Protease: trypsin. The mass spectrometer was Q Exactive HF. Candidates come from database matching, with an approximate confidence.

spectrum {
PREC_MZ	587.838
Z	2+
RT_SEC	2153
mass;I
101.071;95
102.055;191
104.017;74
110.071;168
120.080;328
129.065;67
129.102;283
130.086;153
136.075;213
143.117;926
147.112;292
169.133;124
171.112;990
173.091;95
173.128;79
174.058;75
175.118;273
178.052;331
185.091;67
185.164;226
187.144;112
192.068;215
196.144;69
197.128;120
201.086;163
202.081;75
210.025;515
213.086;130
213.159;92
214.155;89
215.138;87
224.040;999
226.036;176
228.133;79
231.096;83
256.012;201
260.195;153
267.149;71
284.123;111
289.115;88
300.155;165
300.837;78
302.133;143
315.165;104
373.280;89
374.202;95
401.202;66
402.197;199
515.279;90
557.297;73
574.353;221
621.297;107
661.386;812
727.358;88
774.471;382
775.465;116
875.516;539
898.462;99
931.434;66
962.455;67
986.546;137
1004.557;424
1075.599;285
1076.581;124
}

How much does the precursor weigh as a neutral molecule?
The m/z less the proton mass (1.00728), all multiplied by 2, is 1173.661 Da.

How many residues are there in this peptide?
11 residues in total.

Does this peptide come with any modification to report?
No modification to report.

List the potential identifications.
* VAETLSSNLLK | 0.99

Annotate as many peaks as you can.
{"147.112": "y1 +K", "260.195": "y2 +L", "373.280": "y3 +L", "574.353": "y5 +SN", "661.386": "y6 +S", "774.471": "y7 +L", "875.516": "y8 +T", "1004.557": "y9 +E", "1075.599": "y10 +A", "171.112": "b2 +VA", "300.155": "b3 +E", "401.202": "b4 +T", "129.102": "y1-H2O", "130.086": "y1-NH3", "986.546": "y9-H2O", "143.117": "a2", "173.091": "int AE-CO", "187.144": "int TL-CO", "197.128": "int TL-H2O", "201.086": "int AE", "202.081": "int SN", "213.086": "int ET-H2O", "215.138": "int TL", "228.133": "int NL", "231.096": "int ET", "284.123": "int AET-H2O", "289.115": "int SSN", "302.133": "int AET", "315.165": "int SNL", "402.197": "int LSSN", "102.055": "immonium E"}

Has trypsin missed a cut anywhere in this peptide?
It has none.

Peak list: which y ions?
y1, y2, y3, y5, y6, y7, y8, y9 and y10.